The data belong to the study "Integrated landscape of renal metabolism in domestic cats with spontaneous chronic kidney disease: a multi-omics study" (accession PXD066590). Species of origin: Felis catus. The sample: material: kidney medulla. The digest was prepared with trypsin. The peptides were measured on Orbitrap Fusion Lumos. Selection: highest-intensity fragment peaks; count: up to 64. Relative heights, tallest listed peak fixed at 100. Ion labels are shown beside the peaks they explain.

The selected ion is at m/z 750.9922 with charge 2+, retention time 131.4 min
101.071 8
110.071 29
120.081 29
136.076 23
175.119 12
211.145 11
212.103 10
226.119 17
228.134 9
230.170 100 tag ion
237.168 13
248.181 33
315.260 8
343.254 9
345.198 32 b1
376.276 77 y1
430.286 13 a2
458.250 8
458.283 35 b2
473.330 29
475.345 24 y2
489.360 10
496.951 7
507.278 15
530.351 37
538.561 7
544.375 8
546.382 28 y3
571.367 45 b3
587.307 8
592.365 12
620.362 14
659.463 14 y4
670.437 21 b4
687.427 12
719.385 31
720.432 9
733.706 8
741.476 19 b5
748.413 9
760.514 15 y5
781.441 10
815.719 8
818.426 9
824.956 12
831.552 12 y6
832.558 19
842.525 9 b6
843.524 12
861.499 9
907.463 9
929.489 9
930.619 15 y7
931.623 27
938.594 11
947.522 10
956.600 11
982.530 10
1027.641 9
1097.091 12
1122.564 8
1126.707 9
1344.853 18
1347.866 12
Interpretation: (tmt)-DLIVATIAVK(tmt)
P(correct): 99%
Molecular formula: C64[13C]8H127N13[15N]2O18 | Monoisotopic mass: 1499.9693 Da | Error: +0.4 ppm | Share of listed intensity explained: 41% | Bonds covered: 9 of 9 | Neutral mass: 1499.970 Da | Order not fixed by the main ion series: none